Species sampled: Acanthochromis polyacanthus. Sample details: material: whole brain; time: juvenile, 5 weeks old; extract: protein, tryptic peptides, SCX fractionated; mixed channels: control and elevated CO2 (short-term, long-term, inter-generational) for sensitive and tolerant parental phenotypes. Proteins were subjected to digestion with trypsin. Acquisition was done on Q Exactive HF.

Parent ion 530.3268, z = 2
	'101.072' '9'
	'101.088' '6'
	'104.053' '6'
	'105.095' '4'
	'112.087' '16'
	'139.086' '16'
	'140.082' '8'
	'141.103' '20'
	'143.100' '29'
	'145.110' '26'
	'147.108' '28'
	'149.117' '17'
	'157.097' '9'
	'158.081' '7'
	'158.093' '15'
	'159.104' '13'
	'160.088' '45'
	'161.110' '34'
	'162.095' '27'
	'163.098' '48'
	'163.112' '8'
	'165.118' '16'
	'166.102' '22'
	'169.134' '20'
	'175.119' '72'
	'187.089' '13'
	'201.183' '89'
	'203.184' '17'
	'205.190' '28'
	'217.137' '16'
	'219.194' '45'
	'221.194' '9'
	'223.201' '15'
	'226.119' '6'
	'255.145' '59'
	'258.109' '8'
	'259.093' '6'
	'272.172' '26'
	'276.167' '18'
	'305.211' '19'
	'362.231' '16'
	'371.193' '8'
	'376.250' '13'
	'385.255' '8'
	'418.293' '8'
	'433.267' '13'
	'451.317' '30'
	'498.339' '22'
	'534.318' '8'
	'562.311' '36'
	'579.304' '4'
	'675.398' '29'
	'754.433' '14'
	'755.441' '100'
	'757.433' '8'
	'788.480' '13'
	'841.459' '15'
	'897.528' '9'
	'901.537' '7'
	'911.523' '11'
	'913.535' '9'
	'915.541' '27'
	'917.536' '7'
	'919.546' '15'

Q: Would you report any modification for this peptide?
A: Yes. On the peptide: an iTRAQ 8-plex tag on the N-terminus.

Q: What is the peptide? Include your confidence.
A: [iTRAQ8plex]-GAEILPR - 0.99

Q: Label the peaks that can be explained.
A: 175.119 (y1); 272.172 (y2); 385.255 (y3); 498.339 (y4); 362.231 (b1); 433.267 (b2); 562.311 (b3); 675.398 (b4); 788.480 (b5); 158.093 (y1-NH3); 255.145 (y2-NH3); 534.318 (a3); 112.087 (imm. R-NH3); 305.211 (intact tag)

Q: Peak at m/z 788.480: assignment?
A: The m/z 788.480 peak is b5, meaning the first 5 residues (GAEIL), charge 1+.

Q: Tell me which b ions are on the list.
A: b1, b2, b3, b4 and b5.